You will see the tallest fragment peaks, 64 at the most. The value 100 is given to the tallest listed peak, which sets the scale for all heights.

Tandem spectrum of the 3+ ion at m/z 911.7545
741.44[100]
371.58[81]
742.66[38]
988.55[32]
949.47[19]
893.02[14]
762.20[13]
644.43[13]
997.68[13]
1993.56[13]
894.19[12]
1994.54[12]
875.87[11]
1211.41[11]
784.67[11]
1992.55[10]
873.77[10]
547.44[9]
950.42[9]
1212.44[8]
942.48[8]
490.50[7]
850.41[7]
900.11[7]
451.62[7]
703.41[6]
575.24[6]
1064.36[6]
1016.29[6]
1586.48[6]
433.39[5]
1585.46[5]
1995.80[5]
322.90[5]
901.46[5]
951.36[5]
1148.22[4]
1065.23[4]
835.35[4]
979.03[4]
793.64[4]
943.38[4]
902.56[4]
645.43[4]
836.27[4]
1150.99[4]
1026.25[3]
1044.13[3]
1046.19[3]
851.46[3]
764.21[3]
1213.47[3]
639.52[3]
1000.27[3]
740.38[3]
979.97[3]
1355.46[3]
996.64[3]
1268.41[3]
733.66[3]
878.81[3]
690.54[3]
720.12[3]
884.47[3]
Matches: {"VPAGQSYFVDFGSTEC[Carbamidomethyl]SC[Carbamidomethyl]PPGGGK[TMT6plex]": "99%"}
PTMs: carbamidomethylation on C16, carbamidomethylation on C18 and a TMT 6/10/11-plex tag on K24 | Molecular formula: C116[13C]4H178N29[15N]O39S2 | Mass error: +0.1 ppm | Backbone bonds with an ion: 12 of 23 | Protein match: Fibulin-2 (Fbln2, P37889) | Organism: Mus musculus | Precursor neutral mass: 2732.242 Da
Ions assigned:
- y2, 433.39
- y4, 547.44
- y5, 644.43
- y5(2+), 322.90
- y6, 741.44
- y6(2+), 371.58
- y7, 901.46
- y8, 988.55
- y10(2+), 639.52
- y13(2+), 762.20
- y14(2+), 835.35
- y15(2+), 893.02
- y16(2+), 942.48
- b7, 703.41
- b8, 850.41
- b9, 949.47
- b11, 1211.41
- b16(2+), 873.77
- b22(2+), 1150.99
- b15-H2O(2+), 784.67
- y5 M+1, 645.43
- b8 M+1, 851.46
- b9 M+1, 950.42
- b11 M+1, 1212.44

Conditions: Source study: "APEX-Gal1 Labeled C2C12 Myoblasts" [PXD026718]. The sample originates from Mus musculus. Lysate methanol-precipitated, dissolved in urea, reduced with TCEP, alkylated with iodoacetamide, biotinylated proteins enriched on streptavidin beads, trypsin digested, TMT labeled and pooled; EASY PepMap RSLC C18 nanoLC on Orbitrap Fusion Tribrid. Recorded for this sample: strain: C2C12; material: myoblast cells; treatment: APEX-galectin-1 proximity labeling; extract: streptavidin enrichment of biotinylated proteins. Digested with trypsin. Acquired on Orbitrap Fusion with CID. MS2 resolution: low (0.5 m/z tolerance).